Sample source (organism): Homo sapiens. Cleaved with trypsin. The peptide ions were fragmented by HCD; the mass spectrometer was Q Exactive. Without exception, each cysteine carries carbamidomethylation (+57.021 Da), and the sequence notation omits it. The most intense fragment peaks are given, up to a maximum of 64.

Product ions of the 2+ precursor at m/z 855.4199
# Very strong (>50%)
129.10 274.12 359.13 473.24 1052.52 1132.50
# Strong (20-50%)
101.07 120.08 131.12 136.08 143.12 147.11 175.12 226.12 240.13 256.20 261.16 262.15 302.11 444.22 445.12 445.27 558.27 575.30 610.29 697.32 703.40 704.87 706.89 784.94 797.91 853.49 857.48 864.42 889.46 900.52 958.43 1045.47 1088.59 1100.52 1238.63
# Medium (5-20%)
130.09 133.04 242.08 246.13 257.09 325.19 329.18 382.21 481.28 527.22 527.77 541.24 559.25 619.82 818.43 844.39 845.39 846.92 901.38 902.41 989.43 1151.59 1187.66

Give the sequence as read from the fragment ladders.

The precursor, m/z 855.4199 with charge state 2+, has neutral mass 1708.825 Da.

y series, read from the C-terminus, beginning at water plus a proton (19.018):
y1 147.11: +128.09 = K
y(n) 575.30: +428.19 = an unresolved gap
y(n) 703.40: +128.10 = K
y(n) 818.43: +115.03 = D
y(n) 889.46: +71.03 = A
y(n) 1052.52: +163.06 = Y
y(n) 1151.59: +99.07 = V
y(n) 1238.63: +87.04 = S
Whole peptide (MH+) minus the last y ion: 471.20 = an unresolved gap

Series: b; read from: N-terminus; start: a proton (1.007):
b2 302.11: +301.10 = maybe D + W; order not shown
b3 359.13: +57.02 = G
b5 559.25: +200.12 = maybe L/I + S, or T + V; order not shown

Joining the ladders at b 359.13 and y 1238.63: 113.08 = L/I

What the steps support is [301.10]GLSVYADK[428.19]K; they leave the rest open. Leu and Ile weigh the same, so both are written L.

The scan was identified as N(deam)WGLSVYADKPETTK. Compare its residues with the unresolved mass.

301.10 Da is N(deam)W, whose residues add up to 301.106.
428.19 Da is PETT, whose residues add up to 428.191.
Its calculated mass is 1708.831 Da, and the precursor gives 1708.825.

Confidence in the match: 0.99
Matched peaks:
- y1-H2O, 129.10
- y1-NH3, 130.09
- imm(Y), 136.08
- y1, 147.11
- a2, 274.12
- b2, 302.11
- b3, 359.13
- b5-H2O, 541.24
- b5, 559.25
- y5, 575.30
- y11(2+), 619.82
- y6, 703.40
- y13(2+), 704.87
- y14(2+), 797.91
- y7, 818.43
- p-NH3(2+), 846.92
- y8, 889.46
- b9-H2O, 989.43
- y9, 1052.52
- y10, 1151.59
- y11, 1238.63